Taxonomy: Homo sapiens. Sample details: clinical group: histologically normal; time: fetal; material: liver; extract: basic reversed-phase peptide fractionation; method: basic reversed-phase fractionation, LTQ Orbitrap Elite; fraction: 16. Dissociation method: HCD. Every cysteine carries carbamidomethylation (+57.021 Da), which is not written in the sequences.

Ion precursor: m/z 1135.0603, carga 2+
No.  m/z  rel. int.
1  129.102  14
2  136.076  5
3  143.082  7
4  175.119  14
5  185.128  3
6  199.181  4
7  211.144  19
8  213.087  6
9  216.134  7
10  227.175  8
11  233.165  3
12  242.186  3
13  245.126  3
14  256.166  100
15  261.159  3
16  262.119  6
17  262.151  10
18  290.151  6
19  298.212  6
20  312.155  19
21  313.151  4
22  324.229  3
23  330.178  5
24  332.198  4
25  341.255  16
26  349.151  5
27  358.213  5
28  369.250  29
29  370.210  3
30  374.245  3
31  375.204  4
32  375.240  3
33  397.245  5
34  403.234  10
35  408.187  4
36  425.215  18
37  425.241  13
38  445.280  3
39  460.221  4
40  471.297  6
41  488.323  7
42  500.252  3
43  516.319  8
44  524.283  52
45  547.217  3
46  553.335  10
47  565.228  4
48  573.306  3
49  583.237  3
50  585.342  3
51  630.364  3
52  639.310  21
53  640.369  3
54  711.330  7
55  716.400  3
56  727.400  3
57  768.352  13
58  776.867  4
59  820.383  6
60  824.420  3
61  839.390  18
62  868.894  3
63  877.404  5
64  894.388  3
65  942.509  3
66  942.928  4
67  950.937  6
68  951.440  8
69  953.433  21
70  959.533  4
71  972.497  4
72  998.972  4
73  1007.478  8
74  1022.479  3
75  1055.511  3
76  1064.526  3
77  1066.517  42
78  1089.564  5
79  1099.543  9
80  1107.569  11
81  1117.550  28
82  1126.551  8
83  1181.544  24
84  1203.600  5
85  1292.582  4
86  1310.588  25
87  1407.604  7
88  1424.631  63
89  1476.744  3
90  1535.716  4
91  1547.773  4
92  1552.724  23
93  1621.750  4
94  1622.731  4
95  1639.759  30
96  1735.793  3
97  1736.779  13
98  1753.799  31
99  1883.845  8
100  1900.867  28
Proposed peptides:
1. AALLFNSKNEDLNAEDVYSR - 99%
Monoisotopic mass: 2268.1022 Da
Precursor mass error: +1.7 ppm
Cleavages seen: 19 of 19
Observed mass: 2268.106 Da
Order taken from the database: none
What each peak is: y1+ 175.119, y2+ 262.151, y3+ 425.215, y4+ 524.283, y5+ 639.310, y6+ 768.352, y7+ 839.390, y8+ 953.433, y9+ 1066.517, y10+ 1181.544, y11+ 1310.588, y12+ 1424.631, y13+ 1552.724, y13++ 776.867, y14+ 1639.759, y14++ 820.383, y15+ 1753.799, y15++ 877.404, y16+ 1900.867, y16++ 950.937, y17++ 1007.478, y19++ 1099.543, b2+ 143.082, b3+ 256.166, b4+ 369.250, b5+ 516.319, b6+ 630.364, b9+ 959.533, b11+ 1203.600, y2-NH3+ 245.126, y3-NH3+ 408.187, y11-H2O+ 1292.582, y12-NH3+ 1407.604, y14-H2O+ 1621.750, y14-NH3+ 1622.731, y15-H2O+ 1735.793, y15-NH3+ 1736.779, y15-NH3++ 868.894, y16-NH3+ 1883.845, y17-NH3++ 998.972, y18-NH3++ 1055.511, b9-NH3+ 942.509, a4+ 341.255, a5+ 488.323, prec-NH3++ 1126.551, internal AL 185.128, internal LL-CO 199.181, internal SK 216.134, internal LL 227.175, internal LF-CO 233.165, internal LF 261.159, internal FN 262.119, internal ALL 298.212, internal NSK 330.178, internal FNS 349.151, internal LLF 374.245, internal LFN 375.204, internal ALLF 445.280, immonium Y 136.076, y16++ iso1 951.440